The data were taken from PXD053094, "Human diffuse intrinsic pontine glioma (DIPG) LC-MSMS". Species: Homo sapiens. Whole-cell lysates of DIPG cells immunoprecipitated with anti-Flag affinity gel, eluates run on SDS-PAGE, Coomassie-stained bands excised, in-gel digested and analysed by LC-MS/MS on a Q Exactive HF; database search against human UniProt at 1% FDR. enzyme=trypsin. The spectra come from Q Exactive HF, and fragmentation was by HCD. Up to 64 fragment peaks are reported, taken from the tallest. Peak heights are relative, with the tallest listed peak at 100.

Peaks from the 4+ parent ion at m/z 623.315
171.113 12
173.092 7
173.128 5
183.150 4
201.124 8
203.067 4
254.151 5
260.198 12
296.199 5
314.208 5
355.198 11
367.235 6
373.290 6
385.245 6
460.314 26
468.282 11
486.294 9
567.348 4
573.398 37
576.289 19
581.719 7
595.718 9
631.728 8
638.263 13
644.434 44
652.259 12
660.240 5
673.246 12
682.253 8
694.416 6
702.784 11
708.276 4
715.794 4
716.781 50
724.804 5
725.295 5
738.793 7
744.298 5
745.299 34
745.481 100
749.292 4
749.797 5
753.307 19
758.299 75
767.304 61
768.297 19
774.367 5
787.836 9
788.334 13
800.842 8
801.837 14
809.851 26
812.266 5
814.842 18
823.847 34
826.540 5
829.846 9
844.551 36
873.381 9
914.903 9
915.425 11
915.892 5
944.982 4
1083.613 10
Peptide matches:
* AVSDASAGDYGSAIETLVTAISLIK plus a calcium ion in place of two protons (+37.947 Da), site not determined (weak, 40%)
Peak annotations:
b_2: 171.113
y_2: 260.198
y_6-17(2+): 314.208
LVTA internal: 385.245
y_4: 460.314
y_5: 573.398
y_6: 644.434
y_7: 745.481
b_9: 812.266
y_8-18: 826.540
y_8: 844.551
y_18(2+): 944.982